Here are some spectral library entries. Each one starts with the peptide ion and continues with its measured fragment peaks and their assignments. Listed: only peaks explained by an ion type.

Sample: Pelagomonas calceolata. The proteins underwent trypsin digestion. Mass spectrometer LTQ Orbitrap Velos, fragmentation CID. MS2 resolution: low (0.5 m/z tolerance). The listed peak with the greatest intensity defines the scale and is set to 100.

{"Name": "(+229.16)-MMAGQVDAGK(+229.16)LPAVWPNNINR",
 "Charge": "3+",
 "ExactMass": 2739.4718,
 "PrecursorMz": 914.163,
 "Mz": [361.1, 492.2, 563.3, 710.3, 724.6, 727.4, 728.4, 748.4, 749.4, 781.3, 847.4, 854.5, 864.9, 890.3, 947.9, 962.5, 963.5, 1007.6, 1012.6, 1013.5, 1033.5, 1061.4, 1083.6, 1089.6, 1090.5, 1125.6, 1180.7, 1181.7, 1190.9, 1283.6, 1293.7],
 "intensity": [11, 10, 10, 12, 91, 33, 12, 19, 6, 100, 10, 11, 16, 31, 12, 52, 20, 19, 8, 6, 8, 8, 5, 8, 10, 12, 83, 55, 20, 13, 70],
 "assignment": ["b1", "b2", "b3", "y6-NH3", "b10++", "y6", "y6 isotope", "b5", "b5 isotope", "b11++", "b6", "y13++", "b13++", "y14++", "y15++", "b7", "b7 isotope", "b15++", "y8", "y8 isotope", "b8", "y17++", "y9", "y18++", "b9", "y19++", "y10", "y10 isotope", "y20++", "b20++", "y11"]}
Assignment confidence: 99%

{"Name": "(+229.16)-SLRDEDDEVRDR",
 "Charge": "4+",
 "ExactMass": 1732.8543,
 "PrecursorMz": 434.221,
 "Mz": [175.1, 273.2, 290.1, 317.2, 337.8, 351.2, 386.3, 395.3, 402.3, 452.7, 473.3, 517.4, 520.8, 530.8, 574.8, 595.5],
 "intensity": [26, 100, 6, 4, 30, 10, 8, 23, 6, 6, 31, 7, 31, 82, 7, 84],
 "assignment": ["y1", "y4++ or y2-NH3", "y2", "b1", "y5++", "b4++", "y6-H2O++", "y6++", "a2", "y7++", "b6++ or y11+++", "y8++", "b11+++", "b7++", "y9++", "b8++"]}
Assignment confidence: 99%